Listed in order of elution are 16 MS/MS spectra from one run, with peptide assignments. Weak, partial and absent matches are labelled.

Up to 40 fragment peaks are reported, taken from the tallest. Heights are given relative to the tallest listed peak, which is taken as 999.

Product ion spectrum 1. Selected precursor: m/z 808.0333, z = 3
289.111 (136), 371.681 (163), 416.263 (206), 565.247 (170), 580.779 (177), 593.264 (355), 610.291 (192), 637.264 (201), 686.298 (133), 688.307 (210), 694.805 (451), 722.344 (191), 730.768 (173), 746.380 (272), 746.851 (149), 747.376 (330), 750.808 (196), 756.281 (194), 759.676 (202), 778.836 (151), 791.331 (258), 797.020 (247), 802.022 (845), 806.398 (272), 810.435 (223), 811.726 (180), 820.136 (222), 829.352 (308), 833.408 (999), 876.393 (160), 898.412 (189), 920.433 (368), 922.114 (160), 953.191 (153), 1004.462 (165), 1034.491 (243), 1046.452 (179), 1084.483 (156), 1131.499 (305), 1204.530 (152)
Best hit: AGTEN[+0.9840]GRPSSSSAANNSSSDQIQR
Confidence: 0.50
Alternative assignments: AGTENGRPSSSSAAN[+0.9840]NSSSDQIQR (0.30)
Peak assignments, assuming the first: 416.263 is y3+; 593.264 is b13-H2O++; 610.291 is y11++; 686.298 is b15-NH3++; 694.805 is b15++; 746.380 is y6+; 802.022 is prec-H2O+++; 833.408 is y7+; 920.433 is y8+; 1034.491 is y9+; 1131.499 is y10-NH3+

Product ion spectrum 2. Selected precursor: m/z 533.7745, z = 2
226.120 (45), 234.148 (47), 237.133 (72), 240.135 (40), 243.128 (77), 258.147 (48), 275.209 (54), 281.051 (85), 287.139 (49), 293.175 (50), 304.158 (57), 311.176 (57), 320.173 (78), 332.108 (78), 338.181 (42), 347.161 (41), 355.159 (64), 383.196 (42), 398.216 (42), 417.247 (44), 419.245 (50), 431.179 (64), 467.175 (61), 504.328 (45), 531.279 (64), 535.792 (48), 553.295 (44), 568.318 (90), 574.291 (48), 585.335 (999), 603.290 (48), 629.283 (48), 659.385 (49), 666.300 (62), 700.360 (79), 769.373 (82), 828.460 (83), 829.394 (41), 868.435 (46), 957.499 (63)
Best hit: PTVSEDYKK
Confidence: 0.85
Peak assignments: 275.209 is y2+; 553.295 is y4+; 629.283 is b6+; 769.373 is y6+; 868.435 is y7+

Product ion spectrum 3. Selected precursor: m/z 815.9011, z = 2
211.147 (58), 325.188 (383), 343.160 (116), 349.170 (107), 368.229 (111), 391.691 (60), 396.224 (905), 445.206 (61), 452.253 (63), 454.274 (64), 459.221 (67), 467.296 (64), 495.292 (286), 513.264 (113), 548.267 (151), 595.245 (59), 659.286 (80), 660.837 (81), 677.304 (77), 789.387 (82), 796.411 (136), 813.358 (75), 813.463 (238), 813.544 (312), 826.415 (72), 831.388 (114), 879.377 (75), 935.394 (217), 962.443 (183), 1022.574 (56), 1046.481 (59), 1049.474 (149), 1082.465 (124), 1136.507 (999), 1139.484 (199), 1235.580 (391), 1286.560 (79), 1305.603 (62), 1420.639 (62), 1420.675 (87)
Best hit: [+26.0157]-LANAVSSGDLEAQDSK
Confidence: 0.90
Peak assignments: 211.147 is b2+; 325.188 is b3+; 349.170 is y3+; 368.229 is a4+; 396.224 is b4+; 459.221 is y4-H2O+; 467.296 is a5+; 495.292 is b5+; 548.267 is y5+; 677.304 is y6+; 962.443 is y9+; 1049.474 is y10+; 1136.507 is y11+; 1235.580 is y12+

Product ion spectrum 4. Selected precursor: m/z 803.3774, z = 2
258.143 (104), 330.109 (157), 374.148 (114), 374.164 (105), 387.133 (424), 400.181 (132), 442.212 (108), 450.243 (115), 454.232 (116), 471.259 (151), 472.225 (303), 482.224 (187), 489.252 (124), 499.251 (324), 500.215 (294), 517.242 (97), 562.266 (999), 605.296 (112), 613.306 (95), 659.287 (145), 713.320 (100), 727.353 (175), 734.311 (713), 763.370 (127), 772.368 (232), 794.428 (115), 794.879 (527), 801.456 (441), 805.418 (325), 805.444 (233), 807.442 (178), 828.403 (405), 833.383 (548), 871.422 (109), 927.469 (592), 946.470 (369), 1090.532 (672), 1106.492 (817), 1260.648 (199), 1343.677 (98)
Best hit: GDINVC[+57.0215]IVGDPSC[+57.0215]AK picked at isotope +1
Confidence: 0.90
Peak assignments: 258.143 is a3+; 374.148 is NVC[+57.0215] internal; 400.181 is b4+; 471.259 is a5+; 482.224 is b5-NH3+; 499.251 is b5+; 562.266 is y5+; 659.287 is b6+; 734.311 is y7+; 772.368 is b7+; 833.383 is y8+; 871.422 is b8+; 946.470 is y9+; 1106.492 is y10+

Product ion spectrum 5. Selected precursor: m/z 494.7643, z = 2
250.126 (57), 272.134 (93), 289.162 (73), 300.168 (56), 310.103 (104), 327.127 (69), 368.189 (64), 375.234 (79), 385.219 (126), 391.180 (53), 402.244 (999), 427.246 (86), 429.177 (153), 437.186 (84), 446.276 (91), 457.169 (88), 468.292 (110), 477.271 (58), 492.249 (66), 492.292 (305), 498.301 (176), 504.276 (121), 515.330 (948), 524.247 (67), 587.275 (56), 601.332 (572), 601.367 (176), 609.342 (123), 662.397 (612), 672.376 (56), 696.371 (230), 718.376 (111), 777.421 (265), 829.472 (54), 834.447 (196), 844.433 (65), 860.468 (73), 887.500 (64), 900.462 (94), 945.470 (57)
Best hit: [+26.0157]-QGDFLLNR
Confidence: 0.85
Peak assignments: 272.134 is y2-NH3+; 289.162 is y2+; 310.103 is b3-NH3+; 327.127 is b3+; 385.219 is y3-NH3+; 402.244 is y3+; 457.169 is b4-NH3+; 498.301 is y4-NH3+; 515.330 is y4+; 587.275 is b5+; 662.397 is y5+; 777.421 is y6+; 834.447 is y7+

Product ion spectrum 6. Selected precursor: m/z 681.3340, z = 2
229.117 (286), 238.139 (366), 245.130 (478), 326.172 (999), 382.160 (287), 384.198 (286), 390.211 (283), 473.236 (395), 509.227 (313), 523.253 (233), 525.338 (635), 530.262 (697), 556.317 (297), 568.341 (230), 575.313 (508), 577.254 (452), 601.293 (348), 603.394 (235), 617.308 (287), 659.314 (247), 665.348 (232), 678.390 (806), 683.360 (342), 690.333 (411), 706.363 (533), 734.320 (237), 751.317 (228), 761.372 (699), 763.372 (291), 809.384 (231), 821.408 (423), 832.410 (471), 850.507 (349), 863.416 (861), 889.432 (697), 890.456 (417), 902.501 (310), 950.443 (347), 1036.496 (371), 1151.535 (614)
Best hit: [+26.0157]-LADFGAAIC[+57.0215]GANR
Confidence: 0.90
Peak assignments: 326.172 is b3+; 473.236 is b4+; 530.262 is b5+; 577.254 is y5+; 601.293 is b6+; 690.333 is y6+; 761.372 is y7+; 832.410 is y8+; 889.432 is y9+; 1036.496 is y10+; 1151.535 is y11+

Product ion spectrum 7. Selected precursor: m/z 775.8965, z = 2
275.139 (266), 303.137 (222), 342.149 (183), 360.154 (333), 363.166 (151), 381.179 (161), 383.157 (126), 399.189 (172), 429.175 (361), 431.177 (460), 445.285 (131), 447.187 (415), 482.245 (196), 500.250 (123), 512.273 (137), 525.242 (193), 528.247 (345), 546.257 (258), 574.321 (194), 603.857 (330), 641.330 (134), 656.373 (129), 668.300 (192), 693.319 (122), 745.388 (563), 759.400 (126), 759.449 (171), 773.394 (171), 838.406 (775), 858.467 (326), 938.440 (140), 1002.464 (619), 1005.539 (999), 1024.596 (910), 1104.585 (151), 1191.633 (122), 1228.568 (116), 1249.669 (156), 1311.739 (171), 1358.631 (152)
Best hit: [+26.0157]-EFGSVFLGNENLAK
Confidence: 0.90
Peak assignments: 275.139 is a2+; 303.137 is b2+; 342.149 is b3-H2O+; 360.154 is b3+; 429.175 is b4-H2O+; 445.285 is y4+; 447.187 is b4+; 528.247 is b5-H2O+; 546.257 is b5+; 574.321 is y5+; 693.319 is b6+; 745.388 is y7+; 858.467 is y8+; 1005.539 is y9+; 1104.585 is y10+; 1191.633 is y11+

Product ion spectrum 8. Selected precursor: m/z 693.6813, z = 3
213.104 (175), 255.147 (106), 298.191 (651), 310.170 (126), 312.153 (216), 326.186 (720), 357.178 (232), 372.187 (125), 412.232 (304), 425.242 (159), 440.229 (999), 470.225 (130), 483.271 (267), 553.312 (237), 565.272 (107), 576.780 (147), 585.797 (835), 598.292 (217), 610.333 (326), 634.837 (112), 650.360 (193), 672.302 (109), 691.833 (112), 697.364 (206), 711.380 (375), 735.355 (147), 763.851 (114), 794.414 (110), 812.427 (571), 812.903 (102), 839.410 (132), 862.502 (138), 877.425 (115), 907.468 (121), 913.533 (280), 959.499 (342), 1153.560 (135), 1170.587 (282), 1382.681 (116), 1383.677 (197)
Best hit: [+26.0157]-IWNLGSPDPNFTLDAHQK
Confidence: 0.90
Peak assignments: 298.191 is a2+; 326.186 is b2+; 372.187 is NLGS internal; 412.232 is y3+; 440.229 is b3+; 483.271 is y4+; 553.312 is b4+; 585.797 is y10++; 598.292 is y5+; 610.333 is b5+; 672.302 is PDPNFT internal; 691.833 is y12++; 697.364 is b6+; 711.380 is y6+; 735.355 is y13++; 763.851 is y14++; 794.414 is b7+; 812.427 is y7+; 877.425 is y16++; 959.499 is y8+; 1153.560 is y10-NH3+; 1170.587 is y10+; 1382.681 is y12+

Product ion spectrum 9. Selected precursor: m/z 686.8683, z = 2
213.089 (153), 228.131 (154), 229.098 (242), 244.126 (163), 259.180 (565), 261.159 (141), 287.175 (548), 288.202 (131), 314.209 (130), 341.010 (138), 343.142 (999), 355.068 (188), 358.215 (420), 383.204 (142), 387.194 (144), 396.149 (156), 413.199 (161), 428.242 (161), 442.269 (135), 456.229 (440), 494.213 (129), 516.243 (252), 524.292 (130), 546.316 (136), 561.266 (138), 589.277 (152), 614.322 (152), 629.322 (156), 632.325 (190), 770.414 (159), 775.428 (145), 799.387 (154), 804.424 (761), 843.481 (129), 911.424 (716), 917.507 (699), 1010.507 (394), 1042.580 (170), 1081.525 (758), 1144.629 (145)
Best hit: [+26.0157]-MANLIGFNLEPK
Confidence: 0.35
Peak assignments: 229.098 is b2+; 343.142 is b3+; 456.229 is b4+; 804.424 is y7+; 917.507 is y8+; 1144.629 is y10+

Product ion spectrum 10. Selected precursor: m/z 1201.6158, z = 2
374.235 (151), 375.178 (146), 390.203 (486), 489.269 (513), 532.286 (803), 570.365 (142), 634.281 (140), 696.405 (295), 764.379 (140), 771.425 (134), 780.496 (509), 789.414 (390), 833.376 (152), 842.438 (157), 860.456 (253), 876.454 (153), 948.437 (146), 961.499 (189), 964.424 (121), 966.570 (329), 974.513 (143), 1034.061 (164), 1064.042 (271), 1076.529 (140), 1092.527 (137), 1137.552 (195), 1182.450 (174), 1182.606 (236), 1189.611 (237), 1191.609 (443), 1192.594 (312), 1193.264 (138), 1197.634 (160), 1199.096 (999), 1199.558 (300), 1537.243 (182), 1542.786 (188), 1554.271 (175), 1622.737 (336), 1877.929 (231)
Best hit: FQLGTEIATN[+0.9840]GDSTWPLPVNIK
Confidence: 0.85
Peak assignments: 374.235 is y3+; 570.365 is y5+; 780.496 is y7+; 789.414 is b7+; 842.438 is b8-H2O+; 860.456 is b8+; 961.499 is b9+; 966.570 is y8+; 1064.042 is y20++; 1076.529 is b10+; 1192.594 is prec-H2O++; 1542.786 is y14+; 1622.737 is b15+

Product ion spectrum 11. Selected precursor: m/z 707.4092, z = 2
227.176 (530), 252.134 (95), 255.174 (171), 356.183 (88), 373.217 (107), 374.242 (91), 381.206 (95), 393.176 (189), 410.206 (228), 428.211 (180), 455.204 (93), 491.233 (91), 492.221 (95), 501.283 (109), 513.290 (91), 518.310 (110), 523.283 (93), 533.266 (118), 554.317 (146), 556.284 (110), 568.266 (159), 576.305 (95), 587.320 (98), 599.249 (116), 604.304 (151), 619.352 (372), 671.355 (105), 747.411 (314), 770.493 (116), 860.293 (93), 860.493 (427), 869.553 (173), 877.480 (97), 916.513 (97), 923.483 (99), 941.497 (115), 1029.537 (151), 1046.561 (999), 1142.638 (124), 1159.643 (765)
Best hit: [+42.0106]-LVLGELQTPFVR
Confidence: 0.80
Peak assignments: 227.176 is a2+; 255.174 is b2+; 428.211 is GELQ internal; 501.283 is y4-NH3+; 518.310 is y4+; 554.317 is b5+; 619.352 is y5+; 747.411 is y6+; 860.493 is y7+; 1029.537 is y9-NH3+; 1046.561 is y9+; 1159.643 is y10+

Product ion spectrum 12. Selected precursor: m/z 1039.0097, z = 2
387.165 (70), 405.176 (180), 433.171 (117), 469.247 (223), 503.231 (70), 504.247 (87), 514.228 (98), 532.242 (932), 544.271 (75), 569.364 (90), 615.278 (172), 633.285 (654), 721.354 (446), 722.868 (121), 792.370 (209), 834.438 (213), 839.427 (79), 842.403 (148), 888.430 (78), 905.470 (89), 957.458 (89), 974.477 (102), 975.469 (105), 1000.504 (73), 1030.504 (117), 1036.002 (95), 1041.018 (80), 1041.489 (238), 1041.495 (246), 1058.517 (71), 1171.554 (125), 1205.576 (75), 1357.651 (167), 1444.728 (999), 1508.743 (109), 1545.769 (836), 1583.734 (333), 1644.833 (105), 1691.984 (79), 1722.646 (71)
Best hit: DGPYVTPEEALAIYTTTVH
Confidence: 0.90
Peak assignments: 405.176 is a4+; 433.171 is b4+; 504.247 is a5+; 514.228 is b5-H2O+; 532.242 is b5+; 615.278 is b6-H2O+; 633.285 is b6+; 721.354 is y6+; 722.868 is y13++; 834.438 is y7+; 905.470 is y8+; 1030.504 is prec-NH3++; 1444.728 is y13+; 1545.769 is y14+; 1644.833 is y15+

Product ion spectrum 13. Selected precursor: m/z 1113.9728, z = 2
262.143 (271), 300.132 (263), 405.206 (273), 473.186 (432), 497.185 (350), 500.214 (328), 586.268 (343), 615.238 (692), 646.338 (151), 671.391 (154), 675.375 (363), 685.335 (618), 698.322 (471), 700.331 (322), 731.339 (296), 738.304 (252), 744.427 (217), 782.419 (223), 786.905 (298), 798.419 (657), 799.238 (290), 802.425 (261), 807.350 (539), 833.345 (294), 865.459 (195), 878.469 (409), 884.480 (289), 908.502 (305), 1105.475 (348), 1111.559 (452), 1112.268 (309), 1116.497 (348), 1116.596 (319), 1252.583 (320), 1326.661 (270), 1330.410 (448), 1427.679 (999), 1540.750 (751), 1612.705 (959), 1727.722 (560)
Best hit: [+42.0106]-AWEADPNSVDESWDNFFR
Confidence: 0.40
Peak assignments: 300.132 is b2+; 500.214 is b4+; 615.238 is b5+; 698.322 is y5+; 1612.705 is y13+; 1727.722 is y14+

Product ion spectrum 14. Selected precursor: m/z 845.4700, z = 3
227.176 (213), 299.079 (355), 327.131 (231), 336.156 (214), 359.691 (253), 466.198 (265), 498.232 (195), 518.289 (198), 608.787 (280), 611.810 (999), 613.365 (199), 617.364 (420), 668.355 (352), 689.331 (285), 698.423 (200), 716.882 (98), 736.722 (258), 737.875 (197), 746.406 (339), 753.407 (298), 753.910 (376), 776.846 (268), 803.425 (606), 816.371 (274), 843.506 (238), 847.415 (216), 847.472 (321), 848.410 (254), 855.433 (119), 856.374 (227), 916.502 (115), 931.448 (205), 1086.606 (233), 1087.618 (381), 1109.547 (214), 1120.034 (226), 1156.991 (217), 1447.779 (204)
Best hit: unknown

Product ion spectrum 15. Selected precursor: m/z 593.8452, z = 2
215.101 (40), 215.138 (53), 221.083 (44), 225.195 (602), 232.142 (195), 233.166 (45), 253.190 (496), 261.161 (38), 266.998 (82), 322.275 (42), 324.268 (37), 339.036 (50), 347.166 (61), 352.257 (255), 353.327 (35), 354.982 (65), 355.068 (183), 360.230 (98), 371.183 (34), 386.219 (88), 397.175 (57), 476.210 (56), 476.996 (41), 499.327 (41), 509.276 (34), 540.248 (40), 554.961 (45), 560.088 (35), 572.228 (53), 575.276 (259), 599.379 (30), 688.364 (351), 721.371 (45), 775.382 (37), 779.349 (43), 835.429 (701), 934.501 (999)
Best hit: [+26.0157]-ILVFIVEDGR
Confidence: 0.80
Peak assignments: 225.195 is a2+; 232.142 is y2+; 233.166 is FI-CO internal; 253.190 is b2+; 261.161 is FI internal; 324.268 is a3+; 347.166 is y3+; 352.257 is b3+; 360.230 is LVF internal; 476.210 is y4+; 499.327 is b4+; 575.276 is y5+; 688.364 is y6+; 835.429 is y7+; 934.501 is y8+

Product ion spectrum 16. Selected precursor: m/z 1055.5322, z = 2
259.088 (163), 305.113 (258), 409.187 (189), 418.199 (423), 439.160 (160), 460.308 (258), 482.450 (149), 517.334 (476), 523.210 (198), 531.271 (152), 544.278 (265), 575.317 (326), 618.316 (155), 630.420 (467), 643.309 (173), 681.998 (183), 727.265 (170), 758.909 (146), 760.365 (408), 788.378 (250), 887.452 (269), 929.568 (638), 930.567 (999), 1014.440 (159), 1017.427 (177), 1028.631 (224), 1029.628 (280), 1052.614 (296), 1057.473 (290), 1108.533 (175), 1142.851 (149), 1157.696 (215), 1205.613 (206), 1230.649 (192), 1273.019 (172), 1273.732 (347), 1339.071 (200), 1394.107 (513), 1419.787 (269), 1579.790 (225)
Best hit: [+26.0157]-DYLLSSTVSDTLDVWELK
Confidence: 0.35
Peak assignments: 305.113 is b2+; 418.199 is b3+; 575.317 is y4+; 618.316 is b5+; 788.378 is b7-H2O+; 887.452 is b8-H2O+; 1205.613 is y10+; 1579.790 is y14+

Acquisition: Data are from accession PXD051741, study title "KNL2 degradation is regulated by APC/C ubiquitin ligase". The sample under study is from Arabidopsis thaliana. The sample: extract: IgG bead affinity purification, in-gel tryptic digest. The proteins had been digested by trypsin. The data come from maXis.